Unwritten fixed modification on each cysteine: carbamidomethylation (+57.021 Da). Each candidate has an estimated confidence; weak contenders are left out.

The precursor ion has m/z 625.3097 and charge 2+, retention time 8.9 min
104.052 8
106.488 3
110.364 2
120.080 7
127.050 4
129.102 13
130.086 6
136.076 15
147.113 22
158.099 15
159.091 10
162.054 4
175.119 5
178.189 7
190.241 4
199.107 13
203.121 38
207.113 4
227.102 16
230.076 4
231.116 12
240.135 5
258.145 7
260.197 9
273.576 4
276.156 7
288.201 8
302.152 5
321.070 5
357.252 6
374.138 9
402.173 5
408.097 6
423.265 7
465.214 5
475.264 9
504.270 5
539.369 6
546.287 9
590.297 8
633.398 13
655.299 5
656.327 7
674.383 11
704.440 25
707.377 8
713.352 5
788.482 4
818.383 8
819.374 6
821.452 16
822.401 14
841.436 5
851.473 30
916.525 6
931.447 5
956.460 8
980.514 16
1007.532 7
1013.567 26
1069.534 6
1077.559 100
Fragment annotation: 104.05 -> imm. M; 129.10 -> y1-H2O; 130.09 -> y1-NH3; 136.08 -> imm. Y; 147.11 -> y1; 260.20 -> y2; 374.14 -> internal PEM(ox); 423.27 -> y3; 633.40 -> y5; 704.44 -> y6; 851.47 -> y7; 980.51 -> y8; 1013.57 -> y9-CH4SO; 1077.56 -> y9
Best match: GDPEM(ox)APIYLK - 50% / GDPEM(ox)APLYLK - 50%
These differ only by I and L, which have the same mass.
Observed mass: 1248.605 Da

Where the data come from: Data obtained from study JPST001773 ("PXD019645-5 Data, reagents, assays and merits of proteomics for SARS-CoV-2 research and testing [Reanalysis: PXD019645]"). Cleavage enzyme: trypsin. The spectra were recorded on Orbitrap Fusion Lumos.